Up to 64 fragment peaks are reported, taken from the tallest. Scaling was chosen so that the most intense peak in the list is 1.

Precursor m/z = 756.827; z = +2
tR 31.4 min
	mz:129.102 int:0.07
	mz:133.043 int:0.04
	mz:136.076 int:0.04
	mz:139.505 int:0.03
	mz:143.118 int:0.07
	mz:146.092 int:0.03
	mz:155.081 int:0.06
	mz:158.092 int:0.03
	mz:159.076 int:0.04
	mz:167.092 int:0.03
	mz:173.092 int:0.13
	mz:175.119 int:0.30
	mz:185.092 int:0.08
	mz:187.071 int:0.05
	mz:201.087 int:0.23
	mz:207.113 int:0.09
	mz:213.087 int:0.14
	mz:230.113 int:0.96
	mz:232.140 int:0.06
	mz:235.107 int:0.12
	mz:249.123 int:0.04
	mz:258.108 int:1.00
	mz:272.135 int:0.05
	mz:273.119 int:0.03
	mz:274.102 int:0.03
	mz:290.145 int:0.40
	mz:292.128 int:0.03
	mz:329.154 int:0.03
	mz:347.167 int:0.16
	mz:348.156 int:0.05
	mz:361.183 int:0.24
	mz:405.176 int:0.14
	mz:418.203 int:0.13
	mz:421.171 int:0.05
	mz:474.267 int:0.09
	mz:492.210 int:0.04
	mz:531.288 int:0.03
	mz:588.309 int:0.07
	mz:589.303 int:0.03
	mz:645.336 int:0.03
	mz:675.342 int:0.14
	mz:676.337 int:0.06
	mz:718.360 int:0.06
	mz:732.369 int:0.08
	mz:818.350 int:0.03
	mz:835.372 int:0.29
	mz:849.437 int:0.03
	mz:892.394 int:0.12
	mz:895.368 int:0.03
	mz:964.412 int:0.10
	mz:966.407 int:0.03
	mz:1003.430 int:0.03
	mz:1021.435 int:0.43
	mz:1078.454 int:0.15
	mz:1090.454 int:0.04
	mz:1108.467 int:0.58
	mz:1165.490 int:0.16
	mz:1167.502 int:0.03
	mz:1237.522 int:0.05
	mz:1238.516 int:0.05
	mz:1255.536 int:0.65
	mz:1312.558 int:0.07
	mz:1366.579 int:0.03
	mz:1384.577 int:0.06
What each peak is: y1 175.119, y2 290.145, y3 361.183, y4 474.267, y5 588.309, y6 675.342, y7 835.372, y8 964.412, y9 1021.435, y10 1108.467, y11 1255.536, y12 1384.577, b2 258.108, b3 405.176, b4 492.210, y1-NH3 158.092, y2-H2O 272.135, y2-NH3 273.119, y7-NH3 818.350, y9-H2O 1003.430, y10-H2O 1090.454, y11-H2O 1237.522, y11-NH3 1238.516, y12-H2O 1366.579, a2 230.113, int GE-CO 159.076, int GE 187.071, int FS-CO 207.113, int FS 235.107, int SGE 274.102, int FSG 292.128, int EFSG 421.171, imm. C(cam) 133.043
Candidates, best first:
1) (+57.02)-AEFSGEC(+57.02)SNLADR - highly likely
Modifications: carbamidomethylation on the N-terminus and carbamidomethylation on C7; Theoretical neutral mass: 1511.6311 Da; Share of listed intensity explained: 73%; Cleavages seen: 12 of 12; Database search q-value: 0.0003; Observed mass: 1511.639 Da; Residues the ladder does not order: none

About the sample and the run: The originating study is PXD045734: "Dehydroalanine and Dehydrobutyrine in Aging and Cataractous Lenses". This one is from Homo sapiens. Recorded for this sample: material: lens fiber cells; extract: urea-insoluble fraction; lens region: inner nucleus. Peptides were generated by digestion with trypsin. The instrument in this experiment was Q Exactive; ions were fragmented by HCD.